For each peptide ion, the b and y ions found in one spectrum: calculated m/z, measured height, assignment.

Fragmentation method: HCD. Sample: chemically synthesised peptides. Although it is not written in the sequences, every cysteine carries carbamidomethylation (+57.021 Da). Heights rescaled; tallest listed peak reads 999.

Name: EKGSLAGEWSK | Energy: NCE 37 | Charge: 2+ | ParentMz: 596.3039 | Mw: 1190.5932
peak	Ion m/z	I	ion
1	147.113	417	y1
2	234.145	832	y2
3	258.145	215	b2
4	315.166	113	b3
5	339.166	30	y6^2
6	420.224	999	y3
7	531.783	198	y10^2
8	549.267	163	y4
9	586.320	18	b6
10	606.288	793	y5
11	643.341	48	b7
12	677.325	847	y6
13	772.384	81	b8
14	790.409	311	y7
15	877.441	227	y8
16	934.463	993	y9
17	958.463	10	b9
18	1062.558	17	y10

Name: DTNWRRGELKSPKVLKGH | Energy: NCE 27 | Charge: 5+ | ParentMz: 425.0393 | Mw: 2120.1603
peak	Ion m/z	I	ion
1	156.077	912	y1
2	213.098	412	y2
3	217.082	78	b2
4	227.642	91	y4^2
5	260.169	99	y7^3
6	277.176	213	y5^2
7	289.180	305	y8^3
8	339.162	32	b8^3
9	341.193	306	y3
10	369.573	434	y10^3
11	389.750	618	y7^2
12	419.555	138	b10^3
13	433.266	792	y8^2
14	448.565	342	b11^3
15	454.277	467	y4
16	480.916	55	b12^3
17	508.239	999	b8^2
18	523.615	526	b13^3
19	553.346	306	y5
20	556.637	180	b14^3
21	564.781	388	b9^2
22	628.828	634	b10^2
23	672.344	44	b11^2
24	681.441	74	y6

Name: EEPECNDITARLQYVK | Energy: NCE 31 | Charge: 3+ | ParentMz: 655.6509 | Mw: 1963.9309
peak	Ion m/z	I	ion
1	147.113	225	y1
2	246.181	108	y2
3	259.092	204	b2
4	409.245	66	y3
5	489.790	63	y8^2
6	537.303	22	y4
7	546.332	183	y9^2
8	603.846	66	y10^2
9	660.867	149	y11^2
10	740.882	711	y12^2
11	805.404	496	y13^2
12	853.930	999	y14^2
13	877.525	24	y7
14	978.573	92	y8
15	1091.657	55	y9
16	1320.727	20	y11

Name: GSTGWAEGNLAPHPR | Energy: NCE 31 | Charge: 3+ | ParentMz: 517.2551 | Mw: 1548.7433
peak	Ion m/z	I	ion
1	145.061	25	b2
2	175.119	54	y1
3	205.119	22	y3^2
4	253.645	117	y4^2
5	272.172	194	y2
6	289.164	37	y5^2
7	303.130	5	b4
8	409.231	54	y3
9	431.238	69	y8^2
10	489.209	25	b5
11	495.759	81	y9^2
12	506.283	999	y4
13	531.278	244	y10^2
14	577.320	296	y5
15	624.318	70	y11^2
16	652.828	96	y12^2
17	690.405	92	y6
18	703.352	11	y13^2
19	804.448	34	y7
20	860.353	8	b9
21	861.469	146	y8
22	990.512	90	y9
23	1061.549	70	y10

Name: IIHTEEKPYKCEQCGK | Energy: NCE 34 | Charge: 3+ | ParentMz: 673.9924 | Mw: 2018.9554
peak	Ion m/z	I	ion
1	147.113	523	y1
2	204.134	221	y2
3	364.165	400	y3
4	364.234	359	b3
5	649.305	254	y10^2
6	781.297	616	y6
7	828.871	999	y13^2
8	897.401	513	y14^2
9	909.392	406	y7
10	1072.455	389	y8
11	1169.508	942	y9

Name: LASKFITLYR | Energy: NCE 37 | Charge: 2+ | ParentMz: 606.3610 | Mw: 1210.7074
peak	Ion m/z	I	ion
1	175.119	169	y1
2	185.128	185	b2
3	272.160	27	b3
4	338.182	58	y2
5	400.255	20	b4
6	451.266	66	y3
7	470.784	63	y7^2
8	514.300	46	y8^2
9	547.324	76	b5
10	549.819	47	y9^2
11	552.314	342	y4
12	660.408	9	b6
13	665.398	544	y5
14	761.456	9	b7
15	812.466	999	y6
16	940.561	122	y7
17	1027.594	252	y8
18	1098.631	68	y9

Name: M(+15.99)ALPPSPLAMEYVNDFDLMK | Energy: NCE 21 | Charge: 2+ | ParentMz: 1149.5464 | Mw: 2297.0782
peak	Ion m/z	I	ion
1	147.113	4	y1
2	219.080	79	b2
3	278.153	8	y2
4	332.164	207	b3
5	391.237	9	y3
6	429.217	11	b4
7	506.264	7	y4
8	526.269	3	b5
9	613.301	23	b6
10	653.333	7	y5
11	768.360	3	y6
12	823.438	10	b8
13	882.403	12	y7
14	886.915	2	y15^2
15	894.475	9	b9
16	935.442	4	y16^2
17	981.471	7	y8
18	983.968	999	y17^2
19	1025.516	8	b10
20	1040.510	61	y18^2
21	1144.534	11	y9
22	1154.558	6	b11
23	1273.577	9	y10
24	1317.622	4	b12
25	1404.617	12	y11
26	1416.690	8	b13
27	1475.655	8	y12
28	1588.739	2	y13
29	1645.760	2	b15
30	1685.791	31	y14
31	1772.823	3	y15
32	1869.876	16	y16
33	1907.855	2	b17
34	1966.929	112	y17